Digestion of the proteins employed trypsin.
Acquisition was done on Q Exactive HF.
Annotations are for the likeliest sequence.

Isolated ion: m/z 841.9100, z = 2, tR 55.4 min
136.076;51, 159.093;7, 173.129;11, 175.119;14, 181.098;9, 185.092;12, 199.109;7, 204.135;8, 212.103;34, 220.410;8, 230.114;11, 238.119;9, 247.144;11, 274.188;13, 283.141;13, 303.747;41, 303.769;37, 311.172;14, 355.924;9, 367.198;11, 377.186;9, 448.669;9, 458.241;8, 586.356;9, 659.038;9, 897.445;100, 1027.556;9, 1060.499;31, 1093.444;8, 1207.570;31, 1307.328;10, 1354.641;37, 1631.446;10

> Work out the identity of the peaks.
y1 175.119; y2 274.188; y8 897.445; y9 1060.499; y10 1207.570; y11 1354.641; b2 230.114; b2-H2O 212.103; b3-H2O 311.172; b4-H2O 458.241; int VF 247.144; int PAN 283.141; immonium Y 136.076

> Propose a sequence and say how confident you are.
1) QTVFFYPANPDEVR 0.99

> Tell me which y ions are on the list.
y1, y2, y8, y9, y10 and y11.

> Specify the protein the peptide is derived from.
Arylsulfatase A (ARSA, F7CJW5), residues 371 to 384.

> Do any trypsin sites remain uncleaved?
Missed sites: 0.

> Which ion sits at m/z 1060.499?
What appears at m/z 1060.499 is y9, namely the last 9 residues (YPANPDEVR), charge 1+.